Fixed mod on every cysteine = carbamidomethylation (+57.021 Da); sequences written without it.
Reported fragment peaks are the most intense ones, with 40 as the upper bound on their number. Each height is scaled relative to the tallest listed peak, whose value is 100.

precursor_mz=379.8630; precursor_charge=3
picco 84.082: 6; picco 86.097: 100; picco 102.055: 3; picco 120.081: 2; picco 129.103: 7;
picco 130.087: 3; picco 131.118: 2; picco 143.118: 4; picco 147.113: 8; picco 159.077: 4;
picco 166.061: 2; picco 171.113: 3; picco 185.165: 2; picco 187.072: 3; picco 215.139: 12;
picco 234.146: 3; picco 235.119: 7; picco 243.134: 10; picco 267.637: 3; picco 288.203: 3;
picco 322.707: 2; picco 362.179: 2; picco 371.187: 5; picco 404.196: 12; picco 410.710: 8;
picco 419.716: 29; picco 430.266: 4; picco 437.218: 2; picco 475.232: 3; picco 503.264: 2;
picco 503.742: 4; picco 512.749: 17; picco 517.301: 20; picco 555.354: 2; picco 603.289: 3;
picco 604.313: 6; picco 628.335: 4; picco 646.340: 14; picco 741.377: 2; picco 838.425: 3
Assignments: y1+ at 147.113, y3+ at 404.196, y4+ at 503.264, y5+ at 604.313, y6+ at 741.377, y6++ at 371.187, y7+ at 838.425, y7++ at 419.716, y9++ at 512.749, b2+ at 171.113, b5++ at 267.637, y1-H2O+ at 129.103, y1-NH3+ at 130.087, y7-H2O++ at 410.710, y8-H2O++ at 475.232, y9-H2O++ at 503.742, a2+ at 143.118, internal GE-CO at 159.077, internal GE at 187.072, internal PH at 235.119, K-NH3 immonium at 84.082, L/I immonium at 86.097, E immonium at 102.055
Candidate: LGEPHTVPCK
Match confidence: confident, 99%
Modifications: only the fixed ones
Matched intensity: 74%
Cleavages seen: 8 of 9
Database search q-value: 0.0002
Source protein: Small ribosomal subunit protein uS5 (WBGene00106788, A0A454XPP7)
Protein's organism: Pristionchus pacificus
Residues whose order the peaks leave open: P8-C9

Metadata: Organisms in this study: Caenorhabditis briggsae and Pristionchus pacificus. Gravid adult lysate immunoprecipitation; short SDS-PAGE run, in-gel trypsin digestion, StageTip desalting; nano-LC C18 94 min gradient on Q Exactive Plus, top 10 data-dependent acquisition, label-free quantification with MaxQuant. Experimental condition: material: whole animals (gravid adults); genotype: wild type; treatment: IgG control (rabbit IgG); time: adult; extract: immunoprecipitation. Digestion protease: trypsin. MS2 spectra: HCD, acquired on Q Exactive Plus.